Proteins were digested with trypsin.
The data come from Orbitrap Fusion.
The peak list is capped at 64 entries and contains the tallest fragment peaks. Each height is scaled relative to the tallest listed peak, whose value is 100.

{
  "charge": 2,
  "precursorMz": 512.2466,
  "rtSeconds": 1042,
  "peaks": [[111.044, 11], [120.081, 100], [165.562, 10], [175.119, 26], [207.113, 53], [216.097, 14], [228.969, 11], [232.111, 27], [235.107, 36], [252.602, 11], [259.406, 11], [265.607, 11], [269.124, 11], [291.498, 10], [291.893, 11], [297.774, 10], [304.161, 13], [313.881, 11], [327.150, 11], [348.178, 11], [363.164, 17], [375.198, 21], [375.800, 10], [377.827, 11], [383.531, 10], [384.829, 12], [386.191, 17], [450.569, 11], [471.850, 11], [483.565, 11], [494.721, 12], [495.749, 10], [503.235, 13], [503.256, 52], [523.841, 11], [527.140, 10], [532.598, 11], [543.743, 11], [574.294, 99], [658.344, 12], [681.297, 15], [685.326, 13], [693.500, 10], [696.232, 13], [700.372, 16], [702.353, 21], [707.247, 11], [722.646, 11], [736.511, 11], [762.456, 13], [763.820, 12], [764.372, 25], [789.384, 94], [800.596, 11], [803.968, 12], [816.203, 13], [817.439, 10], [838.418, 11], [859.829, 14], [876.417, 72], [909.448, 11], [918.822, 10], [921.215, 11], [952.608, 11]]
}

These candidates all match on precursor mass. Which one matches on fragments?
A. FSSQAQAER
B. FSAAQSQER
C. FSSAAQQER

A, that is, FSSQAQAER.

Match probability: 0.99
Peak assignments: 120.081 Imm-F | 175.119 y1 | 207.113 a2 | 216.097 internal SQ | 235.107 b2 | 304.161 y2 | 375.198 y3 | 386.191 y7-H2O^2 | 503.235 precursor-H2O^2 | 503.256 y4 | 574.294 y5 | 685.326 y6-NH3 | 702.353 y6 | 789.384 y7 | 876.417 y8